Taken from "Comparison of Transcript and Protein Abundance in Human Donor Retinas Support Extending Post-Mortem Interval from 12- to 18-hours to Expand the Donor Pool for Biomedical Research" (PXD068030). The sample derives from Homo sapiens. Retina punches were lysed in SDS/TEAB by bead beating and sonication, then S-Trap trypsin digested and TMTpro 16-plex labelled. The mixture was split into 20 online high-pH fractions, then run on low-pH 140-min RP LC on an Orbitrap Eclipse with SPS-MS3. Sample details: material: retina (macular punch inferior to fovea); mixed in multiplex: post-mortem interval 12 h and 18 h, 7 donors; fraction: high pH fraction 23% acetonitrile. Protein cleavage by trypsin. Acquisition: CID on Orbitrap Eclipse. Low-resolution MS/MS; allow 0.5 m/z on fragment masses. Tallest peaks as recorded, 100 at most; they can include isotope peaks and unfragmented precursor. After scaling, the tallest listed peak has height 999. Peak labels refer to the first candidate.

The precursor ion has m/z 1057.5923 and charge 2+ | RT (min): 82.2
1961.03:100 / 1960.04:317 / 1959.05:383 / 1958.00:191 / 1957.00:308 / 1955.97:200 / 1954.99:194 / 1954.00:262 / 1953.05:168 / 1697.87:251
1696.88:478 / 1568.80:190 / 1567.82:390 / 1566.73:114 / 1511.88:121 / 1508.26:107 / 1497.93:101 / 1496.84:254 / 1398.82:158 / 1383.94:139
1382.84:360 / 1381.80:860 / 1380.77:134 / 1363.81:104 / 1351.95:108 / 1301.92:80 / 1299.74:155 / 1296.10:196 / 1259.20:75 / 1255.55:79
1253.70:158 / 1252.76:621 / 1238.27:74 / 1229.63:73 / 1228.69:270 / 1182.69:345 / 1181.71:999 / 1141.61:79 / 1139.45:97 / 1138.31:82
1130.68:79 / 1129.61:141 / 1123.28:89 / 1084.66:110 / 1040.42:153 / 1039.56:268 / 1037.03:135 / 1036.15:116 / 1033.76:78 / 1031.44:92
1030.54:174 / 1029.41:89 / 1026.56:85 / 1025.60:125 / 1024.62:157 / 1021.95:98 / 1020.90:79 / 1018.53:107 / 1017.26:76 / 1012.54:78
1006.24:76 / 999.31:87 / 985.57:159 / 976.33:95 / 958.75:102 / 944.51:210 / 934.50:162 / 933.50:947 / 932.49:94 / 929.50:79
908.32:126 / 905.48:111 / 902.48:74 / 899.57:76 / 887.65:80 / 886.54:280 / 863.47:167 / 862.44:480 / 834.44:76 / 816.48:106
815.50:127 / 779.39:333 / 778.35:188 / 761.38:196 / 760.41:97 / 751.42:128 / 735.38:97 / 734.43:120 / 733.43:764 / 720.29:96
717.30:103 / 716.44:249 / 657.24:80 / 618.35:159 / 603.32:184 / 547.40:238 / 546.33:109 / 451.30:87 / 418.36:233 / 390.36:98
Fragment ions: 390.36 [a1]; 418.36 [b1]; 546.33 [y6]; 547.40 [b2]; 603.32 [y7]; 618.35 [b3]; 716.44 [y8]; 717.30 [y8 iso1]; 733.43 [b4]; 734.43 [b4 iso1]; 815.50 [y9]; 834.44 [a5]; 862.44 [b5]; 863.47 [b5 iso1]; 886.54 [y10]; 887.65 [y10 iso1]; 905.48 [a6]; 933.50 [b6]; 934.50 [b6 iso1]; 985.57 [y11]; 1012.54 [b7-H2O]; 1030.54 [b7]; 1031.44 [b7 iso1]; 1084.66 [y12]; 1129.61 [b8]; 1130.68 [b8 iso1]; 1181.71 [y13]; 1182.69 [y13 iso1]; 1228.69 [b9]; 1229.63 [b9 iso1]; 1252.76 [y14]; 1253.70 [y14 iso1]; 1299.74 [b10]; 1363.81 [y15-H2O]; 1380.77 [b11-H2O]; 1381.80 [y15]; 1382.84 [y15 iso1]; 1398.82 [b11]; 1496.84 [y16]; 1497.93 [y16 iso1]; 1511.88 [b12]; 1567.82 [y17]; 1568.80 [y17 iso1]; 1696.88 [y18]; 1697.87 [y18 iso1]
What it could be: {"(tmtpro)-IEADEAPVVAVLGSGGGLR": "99%"}
Mods: a TMTpro tag on the N-terminus; Molecular formula: C86[13C]7H157N23[15N]2O30; Theoretical neutral mass: 2113.1704 Da; Matched intensity: 61%; Bonds covered: 13 of 18; Organism: Homo sapiens; Precursor neutral mass: 2113.170 Da; Order taken from the database: S14-R19